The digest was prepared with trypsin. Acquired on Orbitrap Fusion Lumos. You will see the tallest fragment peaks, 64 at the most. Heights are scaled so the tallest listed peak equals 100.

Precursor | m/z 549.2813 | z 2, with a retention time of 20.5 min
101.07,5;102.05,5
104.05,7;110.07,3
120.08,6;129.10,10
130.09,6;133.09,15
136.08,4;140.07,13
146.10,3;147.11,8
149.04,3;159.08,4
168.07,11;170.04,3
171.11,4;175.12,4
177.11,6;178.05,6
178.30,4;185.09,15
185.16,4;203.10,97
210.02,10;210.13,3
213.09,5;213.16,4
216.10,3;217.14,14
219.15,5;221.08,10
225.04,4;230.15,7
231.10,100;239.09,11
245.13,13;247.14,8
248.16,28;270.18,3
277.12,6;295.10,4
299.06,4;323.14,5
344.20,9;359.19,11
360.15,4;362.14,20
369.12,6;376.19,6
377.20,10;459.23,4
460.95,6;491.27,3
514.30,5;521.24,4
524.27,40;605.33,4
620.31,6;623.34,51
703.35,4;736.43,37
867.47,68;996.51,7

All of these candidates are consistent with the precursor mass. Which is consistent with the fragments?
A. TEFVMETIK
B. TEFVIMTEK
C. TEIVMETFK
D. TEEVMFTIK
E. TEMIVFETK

It is E, TEMIVFETK. Ion matches (b and y): 4 for A, 5 for B, 5 for C, 4 for D and 10 for E.

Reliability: 0.99
Identified fragments:
m/z 147.11: y1
m/z 248.16: y2
m/z 377.20: y3
m/z 524.27: y4
m/z 623.34: y5
m/z 736.43: y6
m/z 867.47: y7
m/z 996.51: y8
m/z 231.10: b2
m/z 362.14: b3
m/z 129.10: y1-H2O
m/z 130.09: y1-NH3
m/z 230.15: y2-H2O
m/z 359.19: y3-H2O
m/z 605.33: y5-H2O
m/z 213.09: b2-H2O
m/z 703.35: b6-H2O
m/z 203.10: a2
m/z 185.16: int(IV-CO)
m/z 213.16: int(IV)
m/z 217.14: int(MI-CO)
m/z 219.15: int(VF-CO)
m/z 245.13: int(MI)
m/z 247.14: int(VF)
m/z 277.12: int(FE)
m/z 344.20: int(MIV)
m/z 376.19: int(VFE)
m/z 491.27: int(MIVF)
m/z 102.05: immonium E
m/z 104.05: immonium M
m/z 120.08: immonium F